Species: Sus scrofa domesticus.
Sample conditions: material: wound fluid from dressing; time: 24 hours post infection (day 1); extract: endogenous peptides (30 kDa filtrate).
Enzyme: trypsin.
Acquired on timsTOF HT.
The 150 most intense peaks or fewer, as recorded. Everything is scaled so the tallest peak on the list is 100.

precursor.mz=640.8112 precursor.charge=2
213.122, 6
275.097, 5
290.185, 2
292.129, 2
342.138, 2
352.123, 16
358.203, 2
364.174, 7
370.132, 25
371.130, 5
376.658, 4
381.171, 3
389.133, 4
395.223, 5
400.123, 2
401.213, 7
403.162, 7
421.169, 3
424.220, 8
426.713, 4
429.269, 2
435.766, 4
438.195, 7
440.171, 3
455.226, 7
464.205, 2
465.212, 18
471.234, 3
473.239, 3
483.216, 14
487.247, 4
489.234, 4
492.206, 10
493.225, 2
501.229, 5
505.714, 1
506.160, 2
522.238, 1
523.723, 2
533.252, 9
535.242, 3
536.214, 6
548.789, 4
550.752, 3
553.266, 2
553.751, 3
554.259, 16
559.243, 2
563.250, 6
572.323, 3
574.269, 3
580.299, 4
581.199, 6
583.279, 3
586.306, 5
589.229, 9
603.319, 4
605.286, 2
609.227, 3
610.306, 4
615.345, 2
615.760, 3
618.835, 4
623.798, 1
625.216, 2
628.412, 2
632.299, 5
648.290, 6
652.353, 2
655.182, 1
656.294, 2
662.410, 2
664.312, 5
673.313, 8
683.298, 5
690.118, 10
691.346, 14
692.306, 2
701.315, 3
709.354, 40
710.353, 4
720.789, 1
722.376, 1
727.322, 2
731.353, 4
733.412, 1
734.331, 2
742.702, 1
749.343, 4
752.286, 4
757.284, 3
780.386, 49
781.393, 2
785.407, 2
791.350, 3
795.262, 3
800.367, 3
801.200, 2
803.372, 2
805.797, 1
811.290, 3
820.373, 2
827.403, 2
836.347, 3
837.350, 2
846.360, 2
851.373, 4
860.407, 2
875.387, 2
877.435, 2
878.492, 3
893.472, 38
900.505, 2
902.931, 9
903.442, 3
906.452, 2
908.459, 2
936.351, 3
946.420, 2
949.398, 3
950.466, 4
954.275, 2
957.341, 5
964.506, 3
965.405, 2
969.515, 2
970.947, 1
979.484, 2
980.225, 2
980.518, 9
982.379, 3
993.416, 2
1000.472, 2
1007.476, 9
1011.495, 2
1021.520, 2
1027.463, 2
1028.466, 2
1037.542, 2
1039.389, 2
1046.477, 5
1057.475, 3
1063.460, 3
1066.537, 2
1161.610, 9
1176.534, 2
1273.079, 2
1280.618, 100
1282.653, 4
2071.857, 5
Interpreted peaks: [(1280.618, "parent"), (780.386, "y7"), (709.354, "y6"), (893.472, "y8"), (370.132, "b5-H2O"), (554.259, "b7-H2O"), (483.216, "b6-H2O"), (691.346, "y6-H2O"), (492.206, "internal-AEYQ"), (980.518, "y9"), (673.313, "a8"), (403.162, "internal-EYQ-H2O"), (683.298, "b8-H2O"), (632.299, "parent-NH3(2+)"), (501.229, "b6"), (580.299, "y5"), (710.353, "y6 M+1"), (701.315, "b8"), (421.169, "internal-EYQ"), (1063.460, "b11"), (1037.542, "y10"), (846.360, "b9-H2O"), (781.393, "y7 M+1")]
Plausible peptides: {"EGGGSLAEYQAKA": 0.99}
Elemental formula: C54H85N15O21; Monoisotopic mass: 1279.6044 Da; Matched intensity: 45%